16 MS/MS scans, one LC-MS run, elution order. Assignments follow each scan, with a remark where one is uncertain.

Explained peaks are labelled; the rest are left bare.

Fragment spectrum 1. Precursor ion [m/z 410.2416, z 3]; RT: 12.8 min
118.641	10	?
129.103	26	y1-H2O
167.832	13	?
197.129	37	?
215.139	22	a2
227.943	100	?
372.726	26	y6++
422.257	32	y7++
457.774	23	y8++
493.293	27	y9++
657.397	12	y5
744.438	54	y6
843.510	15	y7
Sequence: EIAAVSKRPEK at M+1, confident, 99%
Calculated mass: 1226.6983 Da; Explained intensity: 60%; Residues whose order the peaks leave open: E1-I2, K7-K11

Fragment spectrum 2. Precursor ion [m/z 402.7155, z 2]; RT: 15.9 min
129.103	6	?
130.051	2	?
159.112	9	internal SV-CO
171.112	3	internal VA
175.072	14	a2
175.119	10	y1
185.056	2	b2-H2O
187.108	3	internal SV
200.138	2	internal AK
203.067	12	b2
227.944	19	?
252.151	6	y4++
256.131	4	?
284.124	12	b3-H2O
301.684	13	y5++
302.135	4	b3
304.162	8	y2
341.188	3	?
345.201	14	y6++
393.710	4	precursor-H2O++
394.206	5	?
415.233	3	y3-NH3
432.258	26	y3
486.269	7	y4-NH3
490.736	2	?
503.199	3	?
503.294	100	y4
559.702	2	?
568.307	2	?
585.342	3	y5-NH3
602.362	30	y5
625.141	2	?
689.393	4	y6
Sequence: DSVAKER, confident, 99%
Calculated mass: 803.4137 Da; Precursor mass error: +3.4 ppm; Explained intensity: 85%; Residues whose order the peaks leave open: none

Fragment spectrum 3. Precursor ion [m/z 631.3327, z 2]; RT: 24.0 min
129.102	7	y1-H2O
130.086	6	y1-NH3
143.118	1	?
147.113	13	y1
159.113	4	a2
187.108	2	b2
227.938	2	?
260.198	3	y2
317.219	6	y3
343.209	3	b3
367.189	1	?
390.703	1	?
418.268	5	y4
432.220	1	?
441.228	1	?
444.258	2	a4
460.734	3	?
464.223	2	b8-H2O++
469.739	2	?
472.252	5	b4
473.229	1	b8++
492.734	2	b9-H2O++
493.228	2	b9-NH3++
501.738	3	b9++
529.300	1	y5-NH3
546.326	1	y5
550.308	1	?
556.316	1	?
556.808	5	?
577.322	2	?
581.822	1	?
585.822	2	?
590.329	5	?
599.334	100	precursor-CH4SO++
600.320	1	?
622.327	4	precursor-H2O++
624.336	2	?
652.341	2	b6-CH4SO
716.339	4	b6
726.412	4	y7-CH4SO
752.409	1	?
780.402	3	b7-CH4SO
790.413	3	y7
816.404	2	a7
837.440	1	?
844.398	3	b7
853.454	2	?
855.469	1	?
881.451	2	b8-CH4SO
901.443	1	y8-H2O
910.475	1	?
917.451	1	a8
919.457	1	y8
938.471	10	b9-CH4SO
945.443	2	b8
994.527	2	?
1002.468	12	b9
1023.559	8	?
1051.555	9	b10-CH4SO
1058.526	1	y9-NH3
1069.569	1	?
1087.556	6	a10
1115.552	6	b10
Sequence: SVREPM[Oxidation]QTGIK, probable, 95%
Calculated mass: 1260.6496 Da; Precursor mass error: +1.0 ppm; Explained intensity: 83%; Residues whose order the peaks leave open: S1-V2, P5-M6

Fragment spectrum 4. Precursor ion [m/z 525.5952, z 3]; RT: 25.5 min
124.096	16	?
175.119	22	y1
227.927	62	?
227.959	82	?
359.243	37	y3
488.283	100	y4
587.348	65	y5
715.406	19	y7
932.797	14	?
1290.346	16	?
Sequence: GKSEVDEN[Deamidated]GAVEIAR, probable, 90%
Calculated mass: 1573.7584 Da; Precursor mass error: +3.4 ppm; Explained intensity: 56%; Residues whose order the peaks leave open: G1-N8, G9-A10, I13-A14

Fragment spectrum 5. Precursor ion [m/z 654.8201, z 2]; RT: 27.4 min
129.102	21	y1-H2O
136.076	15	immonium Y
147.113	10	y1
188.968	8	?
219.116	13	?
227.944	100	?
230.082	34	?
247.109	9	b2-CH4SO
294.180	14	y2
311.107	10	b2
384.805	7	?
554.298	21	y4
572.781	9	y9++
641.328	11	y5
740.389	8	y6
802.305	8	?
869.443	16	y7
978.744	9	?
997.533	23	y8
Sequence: YM[Oxidation]KEVSPYFK at M+1, probable, 90%
Calculated mass: 1306.6268 Da; Explained intensity: 48%; Residues whose order the peaks leave open: P7-Y8

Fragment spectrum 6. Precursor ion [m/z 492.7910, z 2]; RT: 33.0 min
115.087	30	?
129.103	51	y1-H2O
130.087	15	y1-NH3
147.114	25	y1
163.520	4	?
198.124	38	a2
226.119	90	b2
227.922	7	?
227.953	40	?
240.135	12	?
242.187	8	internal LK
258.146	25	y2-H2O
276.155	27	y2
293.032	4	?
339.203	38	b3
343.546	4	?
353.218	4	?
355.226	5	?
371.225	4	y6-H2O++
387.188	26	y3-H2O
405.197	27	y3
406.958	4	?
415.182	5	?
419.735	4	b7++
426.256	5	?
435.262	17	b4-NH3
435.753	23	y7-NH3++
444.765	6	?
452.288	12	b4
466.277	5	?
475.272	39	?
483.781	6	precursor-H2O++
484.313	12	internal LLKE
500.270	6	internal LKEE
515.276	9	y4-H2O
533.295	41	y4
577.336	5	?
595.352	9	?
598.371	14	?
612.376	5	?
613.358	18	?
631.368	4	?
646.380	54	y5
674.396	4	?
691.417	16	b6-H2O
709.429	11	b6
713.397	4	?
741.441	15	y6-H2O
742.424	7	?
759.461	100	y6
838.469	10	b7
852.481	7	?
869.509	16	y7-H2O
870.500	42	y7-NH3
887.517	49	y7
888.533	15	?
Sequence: PQLLKEEK, confident, 99%
Calculated mass: 983.5651 Da; Precursor mass error: +2.3 ppm; Explained intensity: 76%; Residues whose order the peaks leave open: none

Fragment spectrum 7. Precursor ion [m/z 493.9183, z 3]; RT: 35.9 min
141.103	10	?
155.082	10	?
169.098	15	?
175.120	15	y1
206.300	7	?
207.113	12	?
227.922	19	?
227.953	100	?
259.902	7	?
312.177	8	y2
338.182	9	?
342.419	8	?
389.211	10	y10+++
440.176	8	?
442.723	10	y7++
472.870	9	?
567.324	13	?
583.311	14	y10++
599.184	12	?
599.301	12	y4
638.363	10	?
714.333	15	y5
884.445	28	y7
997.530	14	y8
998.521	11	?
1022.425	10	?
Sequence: EANPALGIDC[Propionamide]LHR, likely, 75%

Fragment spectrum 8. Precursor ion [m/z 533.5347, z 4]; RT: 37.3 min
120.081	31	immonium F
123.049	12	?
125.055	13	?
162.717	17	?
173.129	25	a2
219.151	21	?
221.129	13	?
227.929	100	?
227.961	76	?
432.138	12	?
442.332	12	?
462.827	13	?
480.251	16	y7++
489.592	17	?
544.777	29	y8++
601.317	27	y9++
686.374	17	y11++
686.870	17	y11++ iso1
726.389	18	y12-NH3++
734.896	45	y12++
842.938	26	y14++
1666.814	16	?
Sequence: VTFVDTPGIIEN[Deamidated]RKQQER, possible, 40%; or VTFVDTPGIIENRKQ[Deamidated]QER, unlikely, 25%; or VTFVDTPGIIENRKQQ[Deamidated]ER, unlikely, 25%

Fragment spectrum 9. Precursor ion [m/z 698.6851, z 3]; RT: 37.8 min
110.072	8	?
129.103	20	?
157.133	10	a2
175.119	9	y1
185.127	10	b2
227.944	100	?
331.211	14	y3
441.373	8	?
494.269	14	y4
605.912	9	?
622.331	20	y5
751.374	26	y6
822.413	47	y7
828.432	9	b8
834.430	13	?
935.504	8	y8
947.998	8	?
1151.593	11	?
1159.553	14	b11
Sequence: LAKVDATEESDLAQ[Deamidated]QYGVR, probable, 95%
Calculated mass: 2093.0277 Da; Precursor mass error: +2.8 ppm; Explained intensity: 50%; Residues whose order the peaks leave open: L1-A2, K3-E8, E9-D11, G17-V18

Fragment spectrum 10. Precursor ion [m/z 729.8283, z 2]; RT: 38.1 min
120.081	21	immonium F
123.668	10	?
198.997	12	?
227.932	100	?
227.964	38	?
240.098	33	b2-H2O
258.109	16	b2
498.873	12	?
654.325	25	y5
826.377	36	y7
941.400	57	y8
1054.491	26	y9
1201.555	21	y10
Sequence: EQFLDGDTW[Trp->Kynurenin]TSR, unlikely, 35%

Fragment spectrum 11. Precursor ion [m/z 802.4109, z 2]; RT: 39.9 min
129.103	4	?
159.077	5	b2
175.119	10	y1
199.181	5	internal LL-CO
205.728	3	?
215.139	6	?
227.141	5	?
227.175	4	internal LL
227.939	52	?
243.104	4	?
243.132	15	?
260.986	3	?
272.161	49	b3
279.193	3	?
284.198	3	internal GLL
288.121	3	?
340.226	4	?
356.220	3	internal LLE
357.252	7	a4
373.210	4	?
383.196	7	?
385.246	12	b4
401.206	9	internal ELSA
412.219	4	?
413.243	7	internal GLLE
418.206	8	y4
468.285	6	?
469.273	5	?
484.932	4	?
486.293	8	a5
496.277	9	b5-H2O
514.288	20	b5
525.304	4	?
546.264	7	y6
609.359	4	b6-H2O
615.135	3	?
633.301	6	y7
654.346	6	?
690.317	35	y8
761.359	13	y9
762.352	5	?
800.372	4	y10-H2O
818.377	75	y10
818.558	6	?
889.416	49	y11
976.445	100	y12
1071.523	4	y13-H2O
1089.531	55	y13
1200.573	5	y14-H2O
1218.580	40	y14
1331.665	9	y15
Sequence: TGLLELSAGAGSGAGGER at M+1, confident, 99%
Calculated mass: 1601.8009 Da; Explained intensity: 78%; Residues whose order the peaks leave open: T1-G2, G13-A14, G15-E17

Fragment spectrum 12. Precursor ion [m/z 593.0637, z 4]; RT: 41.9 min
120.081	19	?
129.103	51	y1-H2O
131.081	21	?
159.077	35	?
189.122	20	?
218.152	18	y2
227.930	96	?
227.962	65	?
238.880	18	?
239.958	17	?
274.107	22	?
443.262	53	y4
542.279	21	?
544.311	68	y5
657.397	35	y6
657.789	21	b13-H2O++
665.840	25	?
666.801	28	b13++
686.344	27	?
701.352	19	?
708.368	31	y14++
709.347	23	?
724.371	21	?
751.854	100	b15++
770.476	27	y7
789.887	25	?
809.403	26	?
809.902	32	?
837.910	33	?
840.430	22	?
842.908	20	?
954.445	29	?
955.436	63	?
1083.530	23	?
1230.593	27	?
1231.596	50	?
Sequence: KLQVNAGDQPGADLGPLITPQAK plus a potassium ion in place of a proton (+37.956 Da), site not determined, possible, 40%

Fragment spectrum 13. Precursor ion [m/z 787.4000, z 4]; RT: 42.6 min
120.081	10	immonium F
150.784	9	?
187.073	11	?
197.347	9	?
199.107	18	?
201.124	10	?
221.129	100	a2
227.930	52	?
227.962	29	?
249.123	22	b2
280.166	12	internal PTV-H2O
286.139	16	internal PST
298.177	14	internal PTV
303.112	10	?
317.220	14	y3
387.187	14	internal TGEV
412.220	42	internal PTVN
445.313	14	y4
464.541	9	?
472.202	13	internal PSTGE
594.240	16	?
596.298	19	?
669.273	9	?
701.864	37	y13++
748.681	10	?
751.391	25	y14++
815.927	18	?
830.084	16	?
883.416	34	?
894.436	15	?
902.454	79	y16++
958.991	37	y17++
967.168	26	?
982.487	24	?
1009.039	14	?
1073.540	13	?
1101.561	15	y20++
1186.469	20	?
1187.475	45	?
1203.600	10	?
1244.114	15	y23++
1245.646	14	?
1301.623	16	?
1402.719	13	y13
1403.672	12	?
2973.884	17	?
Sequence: TFPTVNPSTGEVIC[Propionamide]QVAEGNKEDVDKAVK, possible, 40%

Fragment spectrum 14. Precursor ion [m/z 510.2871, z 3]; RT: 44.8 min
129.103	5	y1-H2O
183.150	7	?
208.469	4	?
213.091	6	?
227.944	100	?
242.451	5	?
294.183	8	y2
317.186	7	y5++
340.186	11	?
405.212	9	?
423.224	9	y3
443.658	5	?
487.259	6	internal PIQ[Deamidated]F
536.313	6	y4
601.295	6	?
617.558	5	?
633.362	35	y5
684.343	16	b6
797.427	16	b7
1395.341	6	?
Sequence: M[Oxidation]KPVPDLVPIQ[Deamidated]FK, probable, 90%
Calculated mass: 1527.8371 Da; Precursor mass error: +1.6 ppm; Explained intensity: 40%; Residues whose order the peaks leave open: M1-D6, F12-K13

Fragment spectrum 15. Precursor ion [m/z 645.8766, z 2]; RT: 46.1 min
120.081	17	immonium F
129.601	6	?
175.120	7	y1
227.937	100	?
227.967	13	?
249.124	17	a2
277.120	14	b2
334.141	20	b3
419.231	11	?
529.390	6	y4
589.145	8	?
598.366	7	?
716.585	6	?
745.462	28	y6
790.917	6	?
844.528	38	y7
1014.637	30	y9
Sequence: FEGIVTDLIKR, confident, 99%
Calculated mass: 1289.7343 Da; Precursor mass error: +3.3 ppm; Explained intensity: 53%; Residues whose order the peaks leave open: F1-E2, T6-D7, L8-K10

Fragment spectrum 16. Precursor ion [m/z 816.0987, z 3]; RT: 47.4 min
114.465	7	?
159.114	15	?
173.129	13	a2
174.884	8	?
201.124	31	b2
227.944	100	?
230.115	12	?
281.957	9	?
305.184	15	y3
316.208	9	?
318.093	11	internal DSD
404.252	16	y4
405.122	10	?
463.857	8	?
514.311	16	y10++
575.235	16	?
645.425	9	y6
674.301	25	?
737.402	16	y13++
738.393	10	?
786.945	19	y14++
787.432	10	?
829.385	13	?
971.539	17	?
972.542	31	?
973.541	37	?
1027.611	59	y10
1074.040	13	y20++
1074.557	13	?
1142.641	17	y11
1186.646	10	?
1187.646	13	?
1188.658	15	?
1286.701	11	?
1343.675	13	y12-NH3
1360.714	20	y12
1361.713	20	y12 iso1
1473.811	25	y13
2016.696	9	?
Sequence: ISVGSDSDLVIW[Dioxidation]DPDAVKIVSAK, possible, 40%

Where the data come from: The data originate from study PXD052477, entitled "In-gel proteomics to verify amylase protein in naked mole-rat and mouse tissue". Species in the dataset: Mus musculus and Heterocephalus glaber. Tissue homogenized in RIPA, SDS-PAGE, gel bands (22-65 kDa) excised, reduced, alkylated, trypsin digested, StageTip cleanup; nanoLC C18 on Orbitrap Exploris 480 with FAIMS (-40/-60 V), DDA top 12. The sample: extract: in-gel tryptic digest. Proteolysis was carried out with trypsin. The spectra come from Orbitrap Exploris 480, and fragmentation was by HCD.